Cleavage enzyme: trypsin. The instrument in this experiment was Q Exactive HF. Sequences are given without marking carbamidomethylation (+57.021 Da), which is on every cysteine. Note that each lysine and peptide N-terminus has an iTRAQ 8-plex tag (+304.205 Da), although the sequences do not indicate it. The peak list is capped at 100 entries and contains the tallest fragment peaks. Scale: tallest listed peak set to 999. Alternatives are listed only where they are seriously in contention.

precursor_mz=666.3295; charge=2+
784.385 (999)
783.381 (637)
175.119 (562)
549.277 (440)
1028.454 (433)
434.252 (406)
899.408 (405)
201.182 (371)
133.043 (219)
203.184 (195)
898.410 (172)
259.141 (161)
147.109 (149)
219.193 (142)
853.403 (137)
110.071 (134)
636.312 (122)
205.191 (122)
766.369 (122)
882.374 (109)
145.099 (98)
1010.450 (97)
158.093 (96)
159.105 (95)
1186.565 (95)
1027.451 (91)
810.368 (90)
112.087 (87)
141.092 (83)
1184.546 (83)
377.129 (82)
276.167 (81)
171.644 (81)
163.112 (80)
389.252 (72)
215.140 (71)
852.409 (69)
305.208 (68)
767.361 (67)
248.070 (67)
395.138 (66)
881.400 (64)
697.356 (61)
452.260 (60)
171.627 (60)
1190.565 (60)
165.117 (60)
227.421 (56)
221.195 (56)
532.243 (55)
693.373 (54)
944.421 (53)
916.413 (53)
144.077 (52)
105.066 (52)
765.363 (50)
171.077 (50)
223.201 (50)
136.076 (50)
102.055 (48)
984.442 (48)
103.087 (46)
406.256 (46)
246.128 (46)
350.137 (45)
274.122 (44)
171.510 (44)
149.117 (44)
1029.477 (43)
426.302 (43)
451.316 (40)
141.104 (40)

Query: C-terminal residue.
That is arginine (R).

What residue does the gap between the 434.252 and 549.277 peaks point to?
Gap of 115.025 observed, consistent with residue mass 115.027 for asparagine (N) with deamidation.

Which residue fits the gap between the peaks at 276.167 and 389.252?
The separation is 113.085, consistent with leucine or isoleucine (L/I) at residue mass 113.084.

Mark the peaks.
175.12: y1 +R
276.17: y2 +T
389.25: y3 +L
636.31: y5 +SC
898.41: y7 +N(+0.98)F
434.25: b1 +E
549.28: b2 +N(+0.98)
783.38: b4 +FS
158.09: y1-NH3
259.14: y2-NH3
765.36: b4-H2O
406.26: a1
350.14: int. N(+0.98)FS
377.13: int. FSC-H2O
395.14: int. FSC
102.06: imm(E)
112.09: imm(R-NH3)
133.04: imm(C(cam))

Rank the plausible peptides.
EN(+0.98)FSCLTR
Chance of being right: 98%
Not ruled out: nothing close

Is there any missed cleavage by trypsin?
There are none.

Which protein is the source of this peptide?
Malate dehydrogenase (MDH1, A0A452EQW7), residues 150 to 157 (other genes whose proteins hold it: 3).